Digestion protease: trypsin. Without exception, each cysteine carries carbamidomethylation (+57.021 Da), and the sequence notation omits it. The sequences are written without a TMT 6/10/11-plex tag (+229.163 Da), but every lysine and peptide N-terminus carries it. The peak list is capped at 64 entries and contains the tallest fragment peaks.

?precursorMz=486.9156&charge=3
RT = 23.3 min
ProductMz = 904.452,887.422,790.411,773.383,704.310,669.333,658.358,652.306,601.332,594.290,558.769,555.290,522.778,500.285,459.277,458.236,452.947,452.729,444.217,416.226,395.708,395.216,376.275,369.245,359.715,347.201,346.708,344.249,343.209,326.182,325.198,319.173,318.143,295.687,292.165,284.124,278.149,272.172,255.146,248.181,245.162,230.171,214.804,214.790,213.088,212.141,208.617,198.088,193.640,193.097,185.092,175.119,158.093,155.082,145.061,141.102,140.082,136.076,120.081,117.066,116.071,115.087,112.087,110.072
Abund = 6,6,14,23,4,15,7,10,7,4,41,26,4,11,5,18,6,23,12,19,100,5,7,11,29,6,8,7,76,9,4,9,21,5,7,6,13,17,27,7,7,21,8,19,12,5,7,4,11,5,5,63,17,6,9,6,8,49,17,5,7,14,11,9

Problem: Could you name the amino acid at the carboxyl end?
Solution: Arginine [R].

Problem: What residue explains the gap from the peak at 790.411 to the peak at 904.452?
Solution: The step is 114.041; asparagine (N) has residue mass 114.043 and matches it.

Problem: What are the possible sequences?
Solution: RMTGDNPDAPR
Confidence: 0.99

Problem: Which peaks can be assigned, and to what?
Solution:
* 112.087 = Imm-R-NH3
* 158.093 = y1-NH3
* 175.119 = y1
* 185.092 = int PD-CO
* 193.640 = b1^2+
* 213.088 = int PD
* 230.171 = cleaved tag
* 255.146 = y2-NH3
* 272.172 = y2
* 278.149 = y5^2+
* 284.124 = int PDA
* 325.198 = y3-H2O
* 326.182 = y3-NH3
* 343.209 = y3
* 395.708 = b5^2+
* 444.217 = b6-NH3^2+
* 452.729 = b6^2+
* 458.236 = y4
* 500.285 = b2-NH3
* 555.290 = y5
* 558.769 = b8^2+
* 594.290 = b9^2+
* 601.332 = b3-NH3
* 652.306 = y6-NH3
* 658.358 = b4-NH3
* 669.333 = y6
* 773.383 = b5-NH3
* 790.411 = b5
* 887.422 = b6-NH3
* 904.452 = b6

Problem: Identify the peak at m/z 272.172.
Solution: Identity of m/z 272.172: y2 - the last 2 residues (PR), charge 1+.

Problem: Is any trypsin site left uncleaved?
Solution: Cleavage did not occur after R1; the total is 1.

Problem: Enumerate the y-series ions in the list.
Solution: y1, y2, y3, y4, y5 and y6.